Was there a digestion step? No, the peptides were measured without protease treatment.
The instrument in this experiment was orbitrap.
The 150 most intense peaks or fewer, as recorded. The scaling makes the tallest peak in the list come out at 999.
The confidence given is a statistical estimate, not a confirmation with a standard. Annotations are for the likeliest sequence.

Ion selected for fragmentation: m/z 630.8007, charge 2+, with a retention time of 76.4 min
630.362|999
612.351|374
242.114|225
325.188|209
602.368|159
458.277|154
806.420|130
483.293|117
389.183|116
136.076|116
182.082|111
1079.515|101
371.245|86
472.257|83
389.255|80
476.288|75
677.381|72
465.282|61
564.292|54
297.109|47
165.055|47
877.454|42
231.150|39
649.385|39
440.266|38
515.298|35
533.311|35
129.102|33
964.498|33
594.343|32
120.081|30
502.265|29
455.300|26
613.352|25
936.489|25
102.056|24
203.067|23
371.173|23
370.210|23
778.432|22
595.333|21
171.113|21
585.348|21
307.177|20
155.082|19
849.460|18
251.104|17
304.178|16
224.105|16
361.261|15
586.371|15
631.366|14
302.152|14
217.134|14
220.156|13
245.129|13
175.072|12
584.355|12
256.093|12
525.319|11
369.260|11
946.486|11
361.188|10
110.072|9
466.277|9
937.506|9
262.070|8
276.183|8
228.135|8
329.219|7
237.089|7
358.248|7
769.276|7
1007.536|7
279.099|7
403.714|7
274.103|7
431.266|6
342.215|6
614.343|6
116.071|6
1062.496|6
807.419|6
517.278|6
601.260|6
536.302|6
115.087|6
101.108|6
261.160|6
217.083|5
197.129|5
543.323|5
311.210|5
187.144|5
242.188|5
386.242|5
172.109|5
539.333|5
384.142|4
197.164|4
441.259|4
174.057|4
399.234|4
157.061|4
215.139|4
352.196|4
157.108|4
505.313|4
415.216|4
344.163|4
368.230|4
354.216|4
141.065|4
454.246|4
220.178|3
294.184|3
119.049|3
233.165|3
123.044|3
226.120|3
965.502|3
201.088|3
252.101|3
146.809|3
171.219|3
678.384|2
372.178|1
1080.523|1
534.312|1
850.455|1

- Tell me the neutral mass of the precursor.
  1259.587 Da, calculated as (m/z − 1.00728) × 2.

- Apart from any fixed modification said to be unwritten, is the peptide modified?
  Negative.

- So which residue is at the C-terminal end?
  That is tyrosine (Y).

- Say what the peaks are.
  - imm. E, 102.056
- imm. F, 120.081
- imm. Y, 136.076
- y1, 182.082
- int. ASD-H2O, 256.093
- int. ASD, 274.103
- a2, 276.183
- y2-H2O, 279.099
- y2, 297.109
- b2, 304.178
- y3, 384.142
- b6(2+), 403.714
- a4, 536.302
- b4, 564.292
- a5, 649.385
- b5, 677.381
- b5 iso1, 678.384
- a6, 778.432
- b6, 806.420
- b6 iso1, 807.419
- a7, 849.460
- b7, 877.454
- b8-H2O, 946.486
- b8, 964.498
- b8 iso1, 965.502
- b9-NH3, 1062.496
- b9, 1079.515
- b9 iso1, 1080.523

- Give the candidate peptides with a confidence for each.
  RFPYLEASDY
Probability: 99%
Other contenders: none

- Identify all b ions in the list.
  b2, b4, b5, b6, b7, b8 and b9.

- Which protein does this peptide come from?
  Interleukin-13 receptor subunit alpha-2 (IL13RA2, Q14627), residues 198 to 207.